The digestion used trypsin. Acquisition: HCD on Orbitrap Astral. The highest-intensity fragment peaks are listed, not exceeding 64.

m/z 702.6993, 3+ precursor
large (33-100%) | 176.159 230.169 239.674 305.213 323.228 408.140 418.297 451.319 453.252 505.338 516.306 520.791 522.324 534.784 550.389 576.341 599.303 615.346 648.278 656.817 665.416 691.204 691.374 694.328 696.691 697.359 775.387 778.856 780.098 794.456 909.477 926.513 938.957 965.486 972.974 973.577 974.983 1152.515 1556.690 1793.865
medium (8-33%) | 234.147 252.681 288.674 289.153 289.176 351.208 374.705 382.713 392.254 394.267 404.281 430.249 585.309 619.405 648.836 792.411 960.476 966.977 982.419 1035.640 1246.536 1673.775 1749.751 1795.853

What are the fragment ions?
288.674 b2(2+); 305.213 tag ion; 408.140 internal-YED; 451.319 y1; 453.252 b5(2+); 534.784 b6(2+); 550.389 y2; 576.341 b2; 599.303 b7(2+); 648.836 y8-H2O(2+); 656.817 b8(2+); 665.416 y3; 691.374 b3; 696.691 precursor-H2O(3+); 775.387 b4-NH3; 778.856 b10(2+); 792.411 b4; 794.456 y4; 909.477 y5; 1556.690 b10

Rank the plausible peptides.
1) [TMTpro]-RDDTIYEDEDVK[TMTpro] (prob. 0.99)

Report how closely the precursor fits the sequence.
That is an error of -0.6 ppm, since the calculated m/z is 702.6997.

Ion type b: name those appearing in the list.
b2, b3, b4, b5, b6, b7, b8 and b10.

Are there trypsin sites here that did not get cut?
1 (after R1).